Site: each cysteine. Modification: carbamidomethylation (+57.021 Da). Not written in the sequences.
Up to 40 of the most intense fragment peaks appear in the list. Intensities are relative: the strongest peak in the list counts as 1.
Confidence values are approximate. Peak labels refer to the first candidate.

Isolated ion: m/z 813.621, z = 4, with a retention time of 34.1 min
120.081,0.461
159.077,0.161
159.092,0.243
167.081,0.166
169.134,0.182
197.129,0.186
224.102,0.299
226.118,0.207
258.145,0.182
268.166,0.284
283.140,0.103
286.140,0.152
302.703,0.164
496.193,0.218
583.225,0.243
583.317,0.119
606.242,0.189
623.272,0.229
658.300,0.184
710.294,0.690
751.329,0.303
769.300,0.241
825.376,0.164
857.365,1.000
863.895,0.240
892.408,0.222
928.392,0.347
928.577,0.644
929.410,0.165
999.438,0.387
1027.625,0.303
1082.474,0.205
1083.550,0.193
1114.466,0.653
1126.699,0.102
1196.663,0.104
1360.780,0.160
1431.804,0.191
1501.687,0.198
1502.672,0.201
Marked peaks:
m/z 120.081: imm. F
m/z 159.077: int(SA)
m/z 159.092: imm. W
m/z 226.118: int(PQ)
m/z 258.145: y2-H2O
m/z 283.140: int(PQG)
m/z 286.140: int(AVD)
m/z 496.193: b4
m/z 583.225: b5
m/z 606.242: y4-NH3
m/z 623.272: y4
m/z 658.300: b11²⁺
m/z 710.294: y5
m/z 769.300: b6
m/z 857.365: y6
m/z 863.895: b14²⁺
m/z 892.408: b15²⁺
m/z 928.392: y7
m/z 999.438: y8
m/z 1114.466: y9
m/z 1501.687: b12
Leading candidate: DGWHSWPIAHQWPQGPSAVDAAFSW[Dioxidation]EEK [possible, 40%]

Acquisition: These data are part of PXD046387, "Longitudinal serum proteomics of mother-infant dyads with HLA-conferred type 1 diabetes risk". Organism of origin: Homo sapiens. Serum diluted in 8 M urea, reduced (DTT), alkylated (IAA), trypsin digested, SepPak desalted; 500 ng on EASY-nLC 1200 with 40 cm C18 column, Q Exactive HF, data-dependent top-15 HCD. Conditions of this sample: material: serum; clinical group: HLA-conferred type 1 diabetes risk. Proteolytic enzyme: trypsin. Tandem mass spectra were obtained on Q Exactive HF by means of HCD fragmentation.